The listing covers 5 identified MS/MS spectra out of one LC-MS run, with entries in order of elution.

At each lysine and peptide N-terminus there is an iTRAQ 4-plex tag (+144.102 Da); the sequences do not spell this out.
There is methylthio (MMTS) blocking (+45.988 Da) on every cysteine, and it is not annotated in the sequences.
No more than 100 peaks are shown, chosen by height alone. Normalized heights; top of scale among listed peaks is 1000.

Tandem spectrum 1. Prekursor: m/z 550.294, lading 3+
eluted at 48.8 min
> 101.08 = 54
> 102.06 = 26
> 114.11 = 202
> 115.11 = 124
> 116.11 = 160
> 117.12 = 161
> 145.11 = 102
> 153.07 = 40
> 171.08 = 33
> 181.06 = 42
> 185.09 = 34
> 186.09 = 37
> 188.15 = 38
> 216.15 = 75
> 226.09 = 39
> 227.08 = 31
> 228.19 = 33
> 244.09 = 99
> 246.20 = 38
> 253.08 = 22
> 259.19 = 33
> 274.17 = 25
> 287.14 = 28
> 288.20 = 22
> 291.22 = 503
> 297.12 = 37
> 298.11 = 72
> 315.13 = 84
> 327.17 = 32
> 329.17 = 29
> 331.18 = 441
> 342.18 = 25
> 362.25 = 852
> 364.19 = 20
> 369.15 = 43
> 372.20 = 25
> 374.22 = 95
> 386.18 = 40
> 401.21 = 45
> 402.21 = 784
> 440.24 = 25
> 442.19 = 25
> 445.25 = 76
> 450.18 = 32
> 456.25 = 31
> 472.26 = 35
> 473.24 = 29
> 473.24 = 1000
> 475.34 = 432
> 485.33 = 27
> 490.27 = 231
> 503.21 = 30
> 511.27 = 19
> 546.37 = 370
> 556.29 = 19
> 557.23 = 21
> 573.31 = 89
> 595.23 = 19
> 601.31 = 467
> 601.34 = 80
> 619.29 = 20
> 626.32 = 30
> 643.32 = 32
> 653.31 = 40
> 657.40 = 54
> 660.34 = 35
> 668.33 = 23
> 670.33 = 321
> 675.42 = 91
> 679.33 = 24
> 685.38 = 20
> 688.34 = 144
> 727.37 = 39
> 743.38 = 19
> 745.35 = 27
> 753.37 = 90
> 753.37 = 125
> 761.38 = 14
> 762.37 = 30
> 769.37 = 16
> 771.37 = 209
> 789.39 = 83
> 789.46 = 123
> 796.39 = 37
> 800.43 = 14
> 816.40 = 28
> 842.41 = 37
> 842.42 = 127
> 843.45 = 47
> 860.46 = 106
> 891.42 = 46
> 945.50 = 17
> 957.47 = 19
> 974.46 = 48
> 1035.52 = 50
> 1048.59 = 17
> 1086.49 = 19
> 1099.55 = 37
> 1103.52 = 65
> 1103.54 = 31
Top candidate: ADAAQSTANEALAK [0.99]
Modified residues: only the fixed ones
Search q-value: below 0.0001
Observed mass: 1647.860 Da
Residues the ladder does not order: none
Peak annotations: 291.22 y1, 362.25 y2, 475.34 y3, 546.37 y4, 675.42 y5, 789.46 y6, 1048.59 y9, 440.24 y12+++, 216.15 b1, 331.18 b2, 402.21 b3, 473.24 b4, 601.31 b5, 688.34 b6, 789.39 b7, 974.46 b9, 1103.52 b10, 657.40 y5-H2O, 670.33 b6-H2O, 771.37 b7-H2O, 842.41 b8-H2O, 1086.49 b10-NH3, 188.15 a1, 374.22 a3, 573.31 a5, 186.09 internal AN, 244.09 internal NE, 287.14 internal AQS, 315.13 internal ANE, 102.06 Imm-E, 145.11 cleaved tag, 114.11 reporter, 115.11 reporter, 116.11 reporter, 117.12 reporter

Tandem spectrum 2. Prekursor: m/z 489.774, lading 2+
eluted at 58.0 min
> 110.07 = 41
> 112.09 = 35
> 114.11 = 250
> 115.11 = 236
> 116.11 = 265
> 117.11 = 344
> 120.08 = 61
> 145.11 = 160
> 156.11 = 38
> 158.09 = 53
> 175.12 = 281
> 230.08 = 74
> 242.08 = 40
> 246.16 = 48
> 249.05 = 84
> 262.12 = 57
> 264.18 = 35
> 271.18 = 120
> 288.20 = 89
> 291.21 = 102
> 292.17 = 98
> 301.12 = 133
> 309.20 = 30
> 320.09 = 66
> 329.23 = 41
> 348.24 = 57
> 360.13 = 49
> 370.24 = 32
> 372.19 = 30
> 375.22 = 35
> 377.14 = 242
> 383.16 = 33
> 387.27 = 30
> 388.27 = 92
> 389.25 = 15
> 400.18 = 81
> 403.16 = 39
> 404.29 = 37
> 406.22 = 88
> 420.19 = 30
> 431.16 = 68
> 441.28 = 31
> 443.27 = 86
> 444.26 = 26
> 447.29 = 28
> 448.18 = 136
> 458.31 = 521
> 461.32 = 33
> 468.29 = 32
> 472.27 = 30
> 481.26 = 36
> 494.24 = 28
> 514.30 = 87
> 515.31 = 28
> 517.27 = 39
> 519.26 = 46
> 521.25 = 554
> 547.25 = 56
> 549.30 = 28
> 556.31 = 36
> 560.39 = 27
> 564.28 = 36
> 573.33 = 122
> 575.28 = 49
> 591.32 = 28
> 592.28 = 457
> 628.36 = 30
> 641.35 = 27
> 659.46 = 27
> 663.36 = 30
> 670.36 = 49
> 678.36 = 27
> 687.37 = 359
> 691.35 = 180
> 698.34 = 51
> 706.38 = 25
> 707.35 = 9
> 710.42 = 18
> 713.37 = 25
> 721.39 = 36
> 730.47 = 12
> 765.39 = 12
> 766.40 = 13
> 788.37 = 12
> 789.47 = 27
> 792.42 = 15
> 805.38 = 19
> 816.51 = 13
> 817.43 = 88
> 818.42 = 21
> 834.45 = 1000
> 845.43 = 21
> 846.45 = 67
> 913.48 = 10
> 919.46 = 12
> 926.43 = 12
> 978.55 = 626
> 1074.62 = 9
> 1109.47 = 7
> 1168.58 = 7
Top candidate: FNDAVLR [0.99]
Modified residues: only the fixed ones
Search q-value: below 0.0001
Observed mass: 977.533 Da
Residues the ladder does not order: none
Peak annotations: 175.12 y1, 288.20 y2, 387.27 y3, 458.31 y4, 573.33 y5, 687.37 y6, 292.17 b1, 406.22 b2, 521.25 b3, 592.28 b4, 691.35 b5, 158.09 y1-NH3, 271.18 y2-NH3, 370.24 y3-NH3, 441.28 y4-NH3, 556.31 y5-NH3, 670.36 y6-NH3, 264.18 a1, 481.26 precursor-NH3++, 978.55 precursor, 400.18 internal NDAV, 120.08 Imm-F, 145.11 cleaved tag, 114.11 reporter, 115.11 reporter, 116.11 reporter, 117.11 reporter

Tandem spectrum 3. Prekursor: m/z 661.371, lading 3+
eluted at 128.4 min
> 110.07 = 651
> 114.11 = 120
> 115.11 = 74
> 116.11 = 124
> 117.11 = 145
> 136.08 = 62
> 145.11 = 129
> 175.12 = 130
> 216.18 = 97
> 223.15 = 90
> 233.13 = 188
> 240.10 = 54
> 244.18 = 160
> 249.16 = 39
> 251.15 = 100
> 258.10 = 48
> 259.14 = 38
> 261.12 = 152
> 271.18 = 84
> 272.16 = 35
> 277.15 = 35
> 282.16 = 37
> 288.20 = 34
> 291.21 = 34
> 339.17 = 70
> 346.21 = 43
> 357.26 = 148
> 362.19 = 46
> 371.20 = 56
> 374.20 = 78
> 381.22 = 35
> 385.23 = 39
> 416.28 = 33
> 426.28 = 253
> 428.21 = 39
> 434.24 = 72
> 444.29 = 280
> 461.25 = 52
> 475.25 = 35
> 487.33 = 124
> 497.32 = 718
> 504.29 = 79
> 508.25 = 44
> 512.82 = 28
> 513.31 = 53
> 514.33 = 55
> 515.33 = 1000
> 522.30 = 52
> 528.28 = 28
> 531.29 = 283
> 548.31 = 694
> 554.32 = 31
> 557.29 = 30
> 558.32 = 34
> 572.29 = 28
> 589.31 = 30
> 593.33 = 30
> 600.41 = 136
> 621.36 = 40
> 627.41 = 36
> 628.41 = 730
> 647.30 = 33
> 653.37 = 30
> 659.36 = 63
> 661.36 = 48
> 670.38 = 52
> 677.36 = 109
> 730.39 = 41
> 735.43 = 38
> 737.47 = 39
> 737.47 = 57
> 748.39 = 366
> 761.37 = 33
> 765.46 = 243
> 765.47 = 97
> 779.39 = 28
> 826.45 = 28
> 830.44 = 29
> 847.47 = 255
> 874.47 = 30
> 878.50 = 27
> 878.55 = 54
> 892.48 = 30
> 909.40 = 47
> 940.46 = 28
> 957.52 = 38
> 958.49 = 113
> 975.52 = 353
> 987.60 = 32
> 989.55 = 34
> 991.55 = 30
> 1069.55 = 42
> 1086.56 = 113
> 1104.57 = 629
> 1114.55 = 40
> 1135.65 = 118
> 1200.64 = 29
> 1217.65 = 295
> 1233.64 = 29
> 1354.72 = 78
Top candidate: VLSALHIEQVAEPYIR [0.99]
Modified residues: only the fixed ones
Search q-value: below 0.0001
Observed mass: 1981.091 Da
Residues the ladder does not order: P13-Y14
Peak annotations: 175.12 y1, 288.20 y2, 548.31 y4, 677.36 y5, 748.39 y6, 847.47 y7, 975.52 y8, 1104.57 y9, 1217.65 y10, 1354.72 y11, 244.18 b1, 357.26 b2, 444.29 b3, 515.33 b4, 628.41 b5, 765.47 b6, 878.55 b7, 504.29 b8++, 1135.65 b9, 271.18 y2-NH3, 434.24 y3-NH3, 531.29 y4-NH3, 659.36 y5-H2O, 730.39 y6-H2O, 830.44 y7-NH3, 957.52 y8-H2O, 958.49 y8-NH3, 1086.56 y9-H2O, 1200.64 y10-NH3, 426.28 b3-H2O, 497.32 b4-H2O, 216.18 a1, 600.41 a5, 737.47 a6, 233.13 internal PY-CO, 261.12 internal PY, 277.15 internal YI, 428.21 internal EQVA, 508.25 internal HIEQ, 110.07 Imm-H, 136.08 Imm-Y, 145.11 cleaved tag, 114.11 reporter, 115.11 reporter, 116.11 reporter, 117.11 reporter

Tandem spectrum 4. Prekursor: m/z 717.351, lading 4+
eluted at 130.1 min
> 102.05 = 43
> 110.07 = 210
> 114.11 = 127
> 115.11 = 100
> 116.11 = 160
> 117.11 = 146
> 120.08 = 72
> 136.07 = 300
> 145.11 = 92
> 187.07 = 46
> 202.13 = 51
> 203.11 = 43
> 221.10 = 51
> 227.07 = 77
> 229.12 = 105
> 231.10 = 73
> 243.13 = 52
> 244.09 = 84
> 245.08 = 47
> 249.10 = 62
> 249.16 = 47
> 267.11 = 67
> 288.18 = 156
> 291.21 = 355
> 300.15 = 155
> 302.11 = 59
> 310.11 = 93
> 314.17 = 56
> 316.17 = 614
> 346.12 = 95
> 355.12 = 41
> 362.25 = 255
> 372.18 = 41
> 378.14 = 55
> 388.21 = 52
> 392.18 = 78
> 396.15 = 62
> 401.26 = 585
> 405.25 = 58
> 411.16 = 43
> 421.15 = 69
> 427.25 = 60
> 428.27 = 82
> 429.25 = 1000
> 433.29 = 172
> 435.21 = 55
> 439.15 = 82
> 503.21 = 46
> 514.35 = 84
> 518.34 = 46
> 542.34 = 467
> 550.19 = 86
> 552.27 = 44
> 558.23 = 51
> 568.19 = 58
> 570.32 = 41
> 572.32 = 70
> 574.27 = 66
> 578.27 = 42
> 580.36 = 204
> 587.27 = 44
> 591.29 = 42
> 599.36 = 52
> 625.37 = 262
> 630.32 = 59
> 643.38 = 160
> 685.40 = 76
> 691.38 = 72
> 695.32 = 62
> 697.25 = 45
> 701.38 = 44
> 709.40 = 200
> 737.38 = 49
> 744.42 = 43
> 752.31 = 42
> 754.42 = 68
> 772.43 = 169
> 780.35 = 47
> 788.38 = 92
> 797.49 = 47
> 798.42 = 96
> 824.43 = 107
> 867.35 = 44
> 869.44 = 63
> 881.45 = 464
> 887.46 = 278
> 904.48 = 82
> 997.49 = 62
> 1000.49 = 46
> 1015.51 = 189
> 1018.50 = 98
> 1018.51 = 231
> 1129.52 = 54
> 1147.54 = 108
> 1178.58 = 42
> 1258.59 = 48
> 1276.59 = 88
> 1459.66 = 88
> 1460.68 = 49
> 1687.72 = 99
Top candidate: GNILTEDQYLDALEEHGDEFAAK [0.99]
Modified residues: only the fixed ones
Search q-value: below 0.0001
Observed mass: 2865.375 Da
Residues the ladder does not order: D11-L13
Peak annotations: 291.21 y1, 362.25 y2, 433.29 y3, 580.36 y4, 709.40 y5, 824.43 y6, 881.45 y7, 1018.51 y8, 1147.54 y9, 574.27 y9++, 1276.59 y10, 788.38 y13++, 202.13 b1, 316.17 b2, 429.25 b3, 542.34 b4, 643.38 b5, 772.43 b6, 887.46 b7, 1015.51 b8, 1178.58 b9, 691.38 y5-H2O, 1000.49 y8-H2O, 1129.52 y9-H2O, 1258.59 y10-H2O, 625.37 b5-H2O, 754.42 b6-H2O, 869.44 b7-H2O, 997.49 b8-H2O, 1460.68 b12-NH3, 288.18 a2, 401.26 a3, 514.35 a4, 187.07 internal DA, 227.07 internal ED-H2O, 229.12 internal LD, 243.13 internal LE, 244.09 internal DQ, 245.08 internal ED, 249.10 internal EH-H2O, 267.11 internal EH, 310.11 internal HGD, 372.18 internal LEE, 378.14 internal EEH-H2O, 392.18 internal YLD, 396.15 internal EEH, 102.05 Imm-E, 110.07 Imm-H, 120.08 Imm-F, 136.07 Imm-Y, 145.11 cleaved tag, 114.11 reporter, 115.11 reporter, 116.11 reporter, 117.11 reporter

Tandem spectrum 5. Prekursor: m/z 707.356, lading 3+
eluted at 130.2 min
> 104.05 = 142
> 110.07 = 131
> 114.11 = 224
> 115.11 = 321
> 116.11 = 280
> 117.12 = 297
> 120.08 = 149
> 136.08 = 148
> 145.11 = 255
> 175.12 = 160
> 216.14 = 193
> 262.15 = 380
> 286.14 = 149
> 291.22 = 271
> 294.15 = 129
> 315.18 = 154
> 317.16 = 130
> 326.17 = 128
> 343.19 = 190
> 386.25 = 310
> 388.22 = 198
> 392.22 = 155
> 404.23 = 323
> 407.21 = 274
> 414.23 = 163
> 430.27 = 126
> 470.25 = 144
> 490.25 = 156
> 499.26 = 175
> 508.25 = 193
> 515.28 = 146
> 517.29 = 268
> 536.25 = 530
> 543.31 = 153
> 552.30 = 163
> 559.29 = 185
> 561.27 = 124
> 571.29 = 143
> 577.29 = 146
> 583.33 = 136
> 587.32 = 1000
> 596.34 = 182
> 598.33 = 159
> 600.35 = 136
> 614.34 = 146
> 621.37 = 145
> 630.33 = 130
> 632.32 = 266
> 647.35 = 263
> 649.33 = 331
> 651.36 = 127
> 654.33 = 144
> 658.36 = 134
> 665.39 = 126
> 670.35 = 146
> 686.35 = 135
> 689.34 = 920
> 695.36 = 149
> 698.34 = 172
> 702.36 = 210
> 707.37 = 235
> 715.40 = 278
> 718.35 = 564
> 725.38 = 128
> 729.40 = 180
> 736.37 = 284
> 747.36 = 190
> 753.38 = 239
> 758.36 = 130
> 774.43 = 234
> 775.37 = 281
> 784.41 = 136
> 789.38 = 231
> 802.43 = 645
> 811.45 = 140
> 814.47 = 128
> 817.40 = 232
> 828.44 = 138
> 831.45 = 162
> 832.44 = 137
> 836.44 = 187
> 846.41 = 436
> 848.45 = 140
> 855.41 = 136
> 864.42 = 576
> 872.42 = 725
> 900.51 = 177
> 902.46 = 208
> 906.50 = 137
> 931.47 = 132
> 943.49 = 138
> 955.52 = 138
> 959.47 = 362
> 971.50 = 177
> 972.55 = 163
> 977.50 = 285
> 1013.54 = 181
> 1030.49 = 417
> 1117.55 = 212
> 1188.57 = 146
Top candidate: FDELSQLLASPGAAGDTQR [0.99]
Modified residues: only the fixed ones
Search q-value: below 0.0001
Observed mass: 2119.046 Da
Residues the ladder does not order: F1-D2, A13-D16, T17-Q18
Peak annotations: 175.12 y1, 404.23 y3, 718.35 y7, 775.37 y8, 872.42 y9, 959.47 y10, 1030.49 y11, 407.21 b2, 536.25 b3, 649.33 b4, 736.37 b5, 864.42 b6, 977.50 b7, 855.41 y9-NH3, 784.41 y16-NH3++, 848.45 y17-H2O++, 846.41 b6-H2O, 508.25 a3, 707.37 precursor+++, 120.08 Imm-F, 145.11 cleaved tag, 114.11 reporter, 115.11 reporter, 116.11 reporter, 117.12 reporter

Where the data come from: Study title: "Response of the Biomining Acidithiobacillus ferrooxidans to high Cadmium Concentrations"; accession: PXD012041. Sample: Acidithiobacillus ferrooxidans ATCC 53993. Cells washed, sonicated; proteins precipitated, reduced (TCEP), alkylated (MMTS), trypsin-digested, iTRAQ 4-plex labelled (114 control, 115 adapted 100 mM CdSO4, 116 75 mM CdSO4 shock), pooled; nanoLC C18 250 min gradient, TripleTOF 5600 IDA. Sample details: strain: ATCC 53993; material: cells; itraq mix: control (114), adapted to 100 mM CdSO4 (115), 60 min shock in 75 mM CdSO4 (116). The protease used was trypsin. Acquisition instrument: TripleTOF 5600.